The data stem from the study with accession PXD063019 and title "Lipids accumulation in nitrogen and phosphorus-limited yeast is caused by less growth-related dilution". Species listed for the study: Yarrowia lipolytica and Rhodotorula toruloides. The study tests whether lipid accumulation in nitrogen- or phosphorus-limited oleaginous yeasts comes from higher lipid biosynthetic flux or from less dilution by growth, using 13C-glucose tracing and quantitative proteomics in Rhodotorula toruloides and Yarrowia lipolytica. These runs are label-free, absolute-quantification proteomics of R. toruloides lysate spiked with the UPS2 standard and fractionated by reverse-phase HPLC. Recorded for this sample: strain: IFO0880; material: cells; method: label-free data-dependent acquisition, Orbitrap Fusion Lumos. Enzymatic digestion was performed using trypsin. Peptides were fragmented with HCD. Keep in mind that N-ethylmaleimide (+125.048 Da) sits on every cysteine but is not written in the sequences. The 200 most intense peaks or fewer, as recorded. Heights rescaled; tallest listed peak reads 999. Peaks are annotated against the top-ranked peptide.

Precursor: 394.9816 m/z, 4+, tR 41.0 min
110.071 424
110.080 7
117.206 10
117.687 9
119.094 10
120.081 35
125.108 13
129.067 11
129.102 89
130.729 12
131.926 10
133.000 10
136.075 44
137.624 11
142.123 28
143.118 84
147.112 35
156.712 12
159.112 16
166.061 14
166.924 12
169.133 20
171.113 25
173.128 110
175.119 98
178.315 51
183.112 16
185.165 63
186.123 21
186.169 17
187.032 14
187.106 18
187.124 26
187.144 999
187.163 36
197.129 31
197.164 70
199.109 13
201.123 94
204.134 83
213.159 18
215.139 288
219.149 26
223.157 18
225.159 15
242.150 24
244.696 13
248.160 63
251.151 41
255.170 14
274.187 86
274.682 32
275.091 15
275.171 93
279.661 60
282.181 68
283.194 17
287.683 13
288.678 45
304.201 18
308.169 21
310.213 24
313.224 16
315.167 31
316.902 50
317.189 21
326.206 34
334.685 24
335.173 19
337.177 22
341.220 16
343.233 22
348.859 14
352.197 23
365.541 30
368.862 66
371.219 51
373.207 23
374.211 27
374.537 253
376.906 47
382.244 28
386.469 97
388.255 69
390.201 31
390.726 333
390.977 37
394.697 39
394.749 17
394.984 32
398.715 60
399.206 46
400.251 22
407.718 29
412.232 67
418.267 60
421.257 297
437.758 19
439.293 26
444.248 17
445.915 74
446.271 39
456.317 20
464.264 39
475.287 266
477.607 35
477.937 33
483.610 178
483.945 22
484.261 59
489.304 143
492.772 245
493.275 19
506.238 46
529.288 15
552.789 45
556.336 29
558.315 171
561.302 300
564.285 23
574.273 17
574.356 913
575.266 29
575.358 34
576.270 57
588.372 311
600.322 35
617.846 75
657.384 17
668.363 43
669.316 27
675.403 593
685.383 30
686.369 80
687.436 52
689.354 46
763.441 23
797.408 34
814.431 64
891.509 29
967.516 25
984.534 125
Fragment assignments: 175.119 y1, 274.187 y2, 421.257 y3, 558.315 y4, 279.661 y4^2, 686.369 y5, 814.431 y6, 407.718 y6^2, 464.264 y7^2, 984.534 y8, 492.772 y8^2, 561.302 y9^2, 374.537 y9^3, 617.846 y10^2, 412.232 y10^3, 668.363 y11^2, 445.915 y11^3, 334.685 y11^4, 483.610 y12^3, 343.233 b3, 456.317 b4, 382.244 b7^2, 446.271 b8^2, 335.173 y5-NH3^2, 797.408 y6-NH3, 399.206 y6-NH3^2, 967.516 y8-NH3, 484.261 y8-NH3^2, 552.789 y9-NH3^2, 225.159 b2-NH3, 326.206 b3-NH3, 439.293 b4-NH3, 288.678 b5-NH3^2, 317.189 b6-NH3^2, 437.758 b8-NH3^2, 390.726 prec-NH3^4, 394.984 prec^4, 308.169 internal LHG, 352.197 internal TLH, 110.071 imm(H), 120.081 imm(F), 390.977 prec-NH3^4 isotope, 483.945 y12^3 isotope, 493.275 y8^2 isotope
Assignment: KLTLHGLQQHFVR, probability 99%
Formula: C72H117N23O17 | Precursor error: -1.6 ppm | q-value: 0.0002 | Measured neutral mass: 1575.897 Da | Order not fixed by the main ion series: none